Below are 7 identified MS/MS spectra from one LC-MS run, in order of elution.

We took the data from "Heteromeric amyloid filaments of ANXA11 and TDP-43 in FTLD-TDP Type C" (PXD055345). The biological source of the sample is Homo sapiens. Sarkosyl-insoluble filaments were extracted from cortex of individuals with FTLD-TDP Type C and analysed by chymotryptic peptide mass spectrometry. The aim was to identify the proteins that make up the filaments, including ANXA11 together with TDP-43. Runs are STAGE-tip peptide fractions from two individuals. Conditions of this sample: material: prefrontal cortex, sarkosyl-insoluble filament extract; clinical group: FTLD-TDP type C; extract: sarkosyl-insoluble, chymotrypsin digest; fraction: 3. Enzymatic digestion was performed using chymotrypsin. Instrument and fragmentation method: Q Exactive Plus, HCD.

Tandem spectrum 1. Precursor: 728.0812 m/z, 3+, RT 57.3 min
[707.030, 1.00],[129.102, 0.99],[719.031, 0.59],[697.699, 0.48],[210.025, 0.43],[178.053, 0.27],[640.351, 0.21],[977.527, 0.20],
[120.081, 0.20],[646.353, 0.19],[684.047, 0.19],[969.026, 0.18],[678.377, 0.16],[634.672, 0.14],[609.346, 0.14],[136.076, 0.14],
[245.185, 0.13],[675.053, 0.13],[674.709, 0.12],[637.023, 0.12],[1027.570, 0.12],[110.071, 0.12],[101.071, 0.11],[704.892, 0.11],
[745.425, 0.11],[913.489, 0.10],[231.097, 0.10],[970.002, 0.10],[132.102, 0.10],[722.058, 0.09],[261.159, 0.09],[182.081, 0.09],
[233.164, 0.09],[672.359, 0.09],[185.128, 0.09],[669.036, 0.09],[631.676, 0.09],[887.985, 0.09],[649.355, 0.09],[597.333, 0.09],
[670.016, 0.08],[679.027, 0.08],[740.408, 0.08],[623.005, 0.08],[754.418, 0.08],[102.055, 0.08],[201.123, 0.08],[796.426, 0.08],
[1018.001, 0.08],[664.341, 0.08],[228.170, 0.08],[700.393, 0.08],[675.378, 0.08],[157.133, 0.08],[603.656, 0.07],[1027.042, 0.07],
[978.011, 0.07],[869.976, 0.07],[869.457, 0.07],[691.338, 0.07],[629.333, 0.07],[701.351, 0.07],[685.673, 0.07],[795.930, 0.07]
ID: KVQTVSPREPASKVTEQALL via the M+1 peak
Reliability: 90%
Other candidates: none in contention
Annotated peaks: 132.10 (y1) | 245.19 (y2) | 913.49 (y17^2+) | 977.53 (y18^2+) | 228.17 (b2) | 597.33 (b11^2+) | 704.89 (b13^2+) | 969.03 (b18^2+) | 745.43 (b14-H2O^2+) | 722.06 (precursor-NH3^3+) | 101.07 (imm(Q)) | 102.06 (imm(E))

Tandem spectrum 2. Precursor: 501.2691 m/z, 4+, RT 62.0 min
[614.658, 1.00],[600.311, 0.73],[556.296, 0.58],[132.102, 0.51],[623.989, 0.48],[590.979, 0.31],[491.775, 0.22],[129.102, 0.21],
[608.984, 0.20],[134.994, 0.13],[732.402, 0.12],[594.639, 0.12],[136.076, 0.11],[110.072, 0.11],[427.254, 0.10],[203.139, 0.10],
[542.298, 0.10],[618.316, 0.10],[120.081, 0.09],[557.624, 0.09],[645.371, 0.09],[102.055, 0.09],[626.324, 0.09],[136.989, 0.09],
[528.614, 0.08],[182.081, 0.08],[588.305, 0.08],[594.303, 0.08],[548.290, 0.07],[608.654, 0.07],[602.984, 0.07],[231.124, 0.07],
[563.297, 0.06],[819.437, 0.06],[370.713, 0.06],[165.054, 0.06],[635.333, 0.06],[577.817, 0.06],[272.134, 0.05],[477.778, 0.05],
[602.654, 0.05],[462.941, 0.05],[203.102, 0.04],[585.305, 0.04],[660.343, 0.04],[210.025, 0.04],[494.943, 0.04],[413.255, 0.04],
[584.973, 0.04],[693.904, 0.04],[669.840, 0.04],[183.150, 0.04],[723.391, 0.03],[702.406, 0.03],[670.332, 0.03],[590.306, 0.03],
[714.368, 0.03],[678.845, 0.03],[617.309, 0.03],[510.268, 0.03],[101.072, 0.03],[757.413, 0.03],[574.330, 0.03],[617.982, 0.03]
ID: RDLRAQLEEASSARSQAL via the M+1 peak
Reliability: 99%
Other candidates: none in contention
Annotated peaks: 132.10 (y1) | 203.14 (y2) | 574.33 (y5) | 645.37 (y6) | 732.40 (y7) | 819.44 (y8) | 272.13 (b2) | 370.71 (b6^2+) | 427.25 (b7^2+) | 491.78 (b8^2+) | 556.30 (b9^2+) | 635.33 (b11^2+) | 678.85 (b12^2+) | 714.37 (b13^2+) | 528.61 (b14^3+) | 557.62 (b15^3+) | 600.31 (b16^3+) | 623.99 (b17^3+) | 723.39 (b6-NH3) | 626.32 (b11-H2O^2+) | 669.84 (b12-H2O^2+) | 670.33 (b12-NH3^2+) | 101.07 (imm(Q)) | 102.06 (imm(E))

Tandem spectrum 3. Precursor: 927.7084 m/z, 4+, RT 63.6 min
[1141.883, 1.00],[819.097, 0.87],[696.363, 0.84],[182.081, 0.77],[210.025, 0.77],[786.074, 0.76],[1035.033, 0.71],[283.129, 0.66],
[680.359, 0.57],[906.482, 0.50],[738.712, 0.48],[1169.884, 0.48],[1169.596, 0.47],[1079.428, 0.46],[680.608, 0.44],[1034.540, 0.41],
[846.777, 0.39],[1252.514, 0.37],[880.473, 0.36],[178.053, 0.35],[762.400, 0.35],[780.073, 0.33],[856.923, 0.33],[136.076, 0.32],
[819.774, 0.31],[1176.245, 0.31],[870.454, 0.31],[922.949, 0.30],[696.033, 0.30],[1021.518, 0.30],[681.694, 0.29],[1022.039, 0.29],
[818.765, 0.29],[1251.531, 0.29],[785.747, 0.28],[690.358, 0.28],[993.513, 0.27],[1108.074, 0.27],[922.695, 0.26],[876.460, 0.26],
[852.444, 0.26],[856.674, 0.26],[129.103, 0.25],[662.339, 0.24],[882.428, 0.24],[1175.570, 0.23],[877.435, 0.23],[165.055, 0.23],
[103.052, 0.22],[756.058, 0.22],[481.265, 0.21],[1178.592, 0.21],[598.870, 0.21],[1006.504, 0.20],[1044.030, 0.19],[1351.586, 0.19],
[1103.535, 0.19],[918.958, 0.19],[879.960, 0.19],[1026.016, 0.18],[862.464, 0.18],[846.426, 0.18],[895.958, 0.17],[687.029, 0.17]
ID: KIYRERDSERAPASVPETPTAVTAPHSSSWDTY via the M+3 peak
Reliability: 90%
Other candidates: none in contention
Annotated peaks: 182.08 (y1) | 283.13 (y2) | 1251.53 (y11) | 481.27 (b7^2+) | 879.96 (b15^2+) | 662.34 (b17^3+) | 696.03 (b18^3+) | 785.75 (b21^3+) | 818.77 (b22^3+) | 852.44 (b23^3+) | 1034.54 (b18-H2O^2+) | 1035.03 (b18-NH3^2+) | 1169.60 (b21-NH3^2+) | 922.70 (precursor-NH3^4+) | 136.08 (imm(Y)) | 696.36 (b18^3+ isotope) | 819.10 (b22^3+ isotope) | 922.95 (precursor-NH3^4+ isotope)

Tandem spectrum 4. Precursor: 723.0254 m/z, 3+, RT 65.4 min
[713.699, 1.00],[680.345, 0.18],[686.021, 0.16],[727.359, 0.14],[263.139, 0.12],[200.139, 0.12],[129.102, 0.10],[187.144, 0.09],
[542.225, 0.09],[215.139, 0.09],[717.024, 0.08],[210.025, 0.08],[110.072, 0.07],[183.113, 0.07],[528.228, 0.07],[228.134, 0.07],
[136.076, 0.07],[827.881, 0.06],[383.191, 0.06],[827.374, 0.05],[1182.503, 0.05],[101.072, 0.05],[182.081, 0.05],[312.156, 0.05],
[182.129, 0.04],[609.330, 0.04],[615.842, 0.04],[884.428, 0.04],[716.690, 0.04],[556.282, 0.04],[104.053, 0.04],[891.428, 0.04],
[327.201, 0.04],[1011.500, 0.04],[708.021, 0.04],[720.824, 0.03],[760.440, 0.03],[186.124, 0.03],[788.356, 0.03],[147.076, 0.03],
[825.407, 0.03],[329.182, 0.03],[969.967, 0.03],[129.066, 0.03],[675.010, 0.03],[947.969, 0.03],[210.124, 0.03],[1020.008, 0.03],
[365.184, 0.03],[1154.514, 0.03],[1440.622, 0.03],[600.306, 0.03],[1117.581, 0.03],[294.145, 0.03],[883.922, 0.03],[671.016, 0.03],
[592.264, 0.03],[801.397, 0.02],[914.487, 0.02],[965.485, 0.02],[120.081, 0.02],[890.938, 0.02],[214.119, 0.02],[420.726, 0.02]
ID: QVTAINVGNINNDKKDEMY via the M+1 peak
Reliability: 90%
Other candidates: none in contention
Annotated peaks: 182.08 (y1) | 720.82 (y12^2+) | 827.37 (y14^2+) | 883.92 (y15^2+) | 969.97 (y17^2+) | 228.13 (b2) | 329.18 (b3) | 210.12 (b2-H2O) | 312.16 (b3-NH3) | 383.19 (b4-NH3) | 609.33 (b6-H2O) | 101.07 (a1) | 200.14 (a2) | 716.69 (precursor-H2O^3+) | 327.20 (int. INV) | 104.05 (imm(M)) | 136.08 (imm(Y)) | 717.02 (precursor-H2O^3+ isotope) | 827.88 (y14^2+ isotope) | 884.43 (y15^2+ isotope)

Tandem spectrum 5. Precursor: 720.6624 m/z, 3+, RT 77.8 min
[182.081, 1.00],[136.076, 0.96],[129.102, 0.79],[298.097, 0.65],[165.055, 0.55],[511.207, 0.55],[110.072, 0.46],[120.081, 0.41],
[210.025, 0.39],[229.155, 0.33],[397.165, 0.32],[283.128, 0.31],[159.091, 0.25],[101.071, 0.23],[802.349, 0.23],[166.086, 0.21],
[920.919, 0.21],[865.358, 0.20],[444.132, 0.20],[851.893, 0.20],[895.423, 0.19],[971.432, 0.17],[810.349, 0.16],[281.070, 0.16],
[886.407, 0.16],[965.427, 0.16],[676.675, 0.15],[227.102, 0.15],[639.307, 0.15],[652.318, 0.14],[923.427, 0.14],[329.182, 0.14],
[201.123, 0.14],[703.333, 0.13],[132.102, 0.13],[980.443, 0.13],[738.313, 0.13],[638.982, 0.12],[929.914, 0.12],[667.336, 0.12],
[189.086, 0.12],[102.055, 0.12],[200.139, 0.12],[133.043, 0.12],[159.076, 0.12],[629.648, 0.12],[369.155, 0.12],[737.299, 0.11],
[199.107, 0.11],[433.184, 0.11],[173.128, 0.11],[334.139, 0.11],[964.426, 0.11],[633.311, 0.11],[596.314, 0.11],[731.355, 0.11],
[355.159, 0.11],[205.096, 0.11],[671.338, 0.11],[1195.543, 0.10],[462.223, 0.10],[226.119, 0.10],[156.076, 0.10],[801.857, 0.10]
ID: C[Carbamidomethyl]HVNPEQVIC[Carbamidomethyl]IHDVSSTY via the M+2 peak
Reliability: 99%
Other candidates: none in contention
Annotated peaks: 182.08 (y1) | 283.13 (y2) | 298.10 (b2) | 397.17 (b3) | 511.21 (b4) | 737.30 (b6) | 369.16 (b6^2+) | 865.36 (b7) | 433.18 (b7^2+) | 964.43 (b8) | 801.86 (b13^2+) | 929.91 (b16-NH3^2+) | 980.44 (b17-NH3^2+) | 133.04 (a1) | 355.16 (int. PEQ) | 101.07 (imm(Q)) | 102.06 (imm(E)) | 110.07 (imm(H)) | 136.08 (imm(Y)) | 965.43 (b8 isotope)

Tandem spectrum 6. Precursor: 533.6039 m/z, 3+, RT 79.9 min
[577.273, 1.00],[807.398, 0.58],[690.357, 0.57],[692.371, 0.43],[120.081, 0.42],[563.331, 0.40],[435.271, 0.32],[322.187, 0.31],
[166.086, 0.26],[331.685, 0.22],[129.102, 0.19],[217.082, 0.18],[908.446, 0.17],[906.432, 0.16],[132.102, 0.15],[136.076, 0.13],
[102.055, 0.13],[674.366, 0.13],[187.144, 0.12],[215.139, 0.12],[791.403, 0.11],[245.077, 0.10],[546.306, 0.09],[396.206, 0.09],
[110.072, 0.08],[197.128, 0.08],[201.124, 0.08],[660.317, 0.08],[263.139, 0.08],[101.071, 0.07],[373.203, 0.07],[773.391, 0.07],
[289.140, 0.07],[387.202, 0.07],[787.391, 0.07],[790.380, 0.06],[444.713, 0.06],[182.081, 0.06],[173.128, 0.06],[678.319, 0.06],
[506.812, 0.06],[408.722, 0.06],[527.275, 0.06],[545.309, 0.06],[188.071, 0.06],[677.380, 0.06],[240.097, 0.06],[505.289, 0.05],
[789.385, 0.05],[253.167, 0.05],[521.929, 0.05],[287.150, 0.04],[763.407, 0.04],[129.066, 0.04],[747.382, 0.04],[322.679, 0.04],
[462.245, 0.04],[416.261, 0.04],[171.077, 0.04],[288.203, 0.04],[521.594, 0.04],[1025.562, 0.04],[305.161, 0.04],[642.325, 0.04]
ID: FRGTDLTDEQIRF via the M+1 peak
Reliability: 99%
Other candidates: none in contention
Annotated peaks: 166.09 (y1) | 322.19 (y2) | 435.27 (y3) | 563.33 (y4) | 692.37 (y5) | 807.40 (y6) | 908.45 (y7) | 462.25 (b4) | 577.27 (b5) | 289.14 (b5^2+) | 690.36 (b6) | 791.40 (b7) | 396.21 (b7^2+) | 906.43 (b8) | 305.16 (y2-NH3) | 546.31 (y4-NH3) | 674.37 (y5-H2O) | 789.39 (y6-H2O) | 790.38 (y6-NH3) | 287.15 (b2-NH3) | 773.39 (b7-H2O) | 387.20 (b7-H2O^2+) | 444.71 (b8-H2O^2+) | 763.41 (a7) | 187.14 (int. LT-CO) | 197.13 (int. LT-H2O) | 215.14 (int. LT) | 217.08 (int. TD) | 245.08 (int. DE) | 101.07 (imm(Q)) | 102.06 (imm(E)) | 120.08 (imm(F))

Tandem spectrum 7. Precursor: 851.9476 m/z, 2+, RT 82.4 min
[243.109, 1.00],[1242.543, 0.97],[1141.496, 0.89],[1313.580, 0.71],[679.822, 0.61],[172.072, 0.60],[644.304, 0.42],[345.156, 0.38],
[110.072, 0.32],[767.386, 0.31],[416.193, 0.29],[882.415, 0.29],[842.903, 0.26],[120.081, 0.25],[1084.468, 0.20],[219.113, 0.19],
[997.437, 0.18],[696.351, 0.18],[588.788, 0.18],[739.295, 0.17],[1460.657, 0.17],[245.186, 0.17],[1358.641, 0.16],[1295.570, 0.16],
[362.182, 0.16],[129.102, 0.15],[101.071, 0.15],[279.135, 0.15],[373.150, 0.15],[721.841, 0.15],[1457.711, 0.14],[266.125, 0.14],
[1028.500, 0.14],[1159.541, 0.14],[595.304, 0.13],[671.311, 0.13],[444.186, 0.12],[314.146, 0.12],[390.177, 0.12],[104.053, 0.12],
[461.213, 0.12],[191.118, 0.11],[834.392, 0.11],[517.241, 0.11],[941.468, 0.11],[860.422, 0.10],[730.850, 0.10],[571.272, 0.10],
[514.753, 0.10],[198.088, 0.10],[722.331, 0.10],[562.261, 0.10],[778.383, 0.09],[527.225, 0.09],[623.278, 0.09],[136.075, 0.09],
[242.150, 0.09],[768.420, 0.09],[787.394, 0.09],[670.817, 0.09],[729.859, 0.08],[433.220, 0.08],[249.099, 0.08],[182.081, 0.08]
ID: LQERPSTESMQAVIL via the M+1 peak
Reliability: 99%
Other candidates: none in contention
Annotated peaks: 245.19 (y2) | 242.15 (b2) | 941.47 (b8) | 1028.50 (b9) | 514.75 (b9^2+) | 1159.54 (b10) | 644.30 (b11^2+) | 1358.64 (b12) | 679.82 (b12^2+) | 1457.71 (b13) | 571.27 (b10-H2O^2+) | 670.82 (b12-H2O^2+) | 671.31 (b12-NH3^2+) | 101.07 (imm(Q)) | 104.05 (imm(M))